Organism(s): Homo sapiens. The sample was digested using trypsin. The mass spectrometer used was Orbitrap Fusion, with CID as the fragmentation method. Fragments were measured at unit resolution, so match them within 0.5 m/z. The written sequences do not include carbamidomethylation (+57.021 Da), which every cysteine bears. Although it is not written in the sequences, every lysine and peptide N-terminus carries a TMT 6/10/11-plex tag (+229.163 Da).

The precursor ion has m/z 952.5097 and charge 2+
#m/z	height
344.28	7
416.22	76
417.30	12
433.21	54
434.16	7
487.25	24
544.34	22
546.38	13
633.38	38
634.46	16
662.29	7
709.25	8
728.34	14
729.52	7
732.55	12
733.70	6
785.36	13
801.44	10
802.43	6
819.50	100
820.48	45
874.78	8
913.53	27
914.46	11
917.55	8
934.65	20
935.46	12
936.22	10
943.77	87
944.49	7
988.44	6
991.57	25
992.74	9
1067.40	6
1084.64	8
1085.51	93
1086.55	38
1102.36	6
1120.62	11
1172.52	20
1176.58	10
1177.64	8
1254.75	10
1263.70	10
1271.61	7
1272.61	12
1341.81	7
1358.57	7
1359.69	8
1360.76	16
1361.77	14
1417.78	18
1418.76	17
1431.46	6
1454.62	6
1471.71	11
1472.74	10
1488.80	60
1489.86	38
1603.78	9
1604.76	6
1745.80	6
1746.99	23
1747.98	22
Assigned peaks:
433.21,y2
546.38,y3
633.38,y4
732.55,y5
819.50,y6
934.65,y7
991.57,y8
1176.58,y10
1263.70,y11
1360.76,y12
1417.78,y13
709.25,y13++
1488.80,y14
1603.78,y15
416.22,b2
487.25,b3
544.34,b4
728.34,b6
785.36,b7
913.53,b8
1085.51,b10
1172.52,b11
1271.61,b12
1358.57,b13
1471.71,b14
801.44,y6-H2O
917.55,y7-NH3
1067.40,b10-H2O
1454.62,b14-NH3
943.77,parent-H2O++
417.30,b2 iso1
434.16,y2 iso1
634.46,y4 iso1
729.52,b6 iso1
733.70,y5 iso1
820.48,y6 iso1
914.46,b8 iso1
935.46,y7 iso1
992.74,y8 iso1
1086.55,b10 iso1
1177.64,y10 iso1
1361.77,y12 iso1
1418.76,y13 iso1
1472.74,b14 iso1
1489.86,y14 iso1
1604.76,y15 iso1
Suggested sequence: ADAGPSGQGDSVSIGK (0.99)
Monoisotopic mass: 1903.0053 Da
Precursor error: -0.2 ppm
Cleavages seen: 14 of 15
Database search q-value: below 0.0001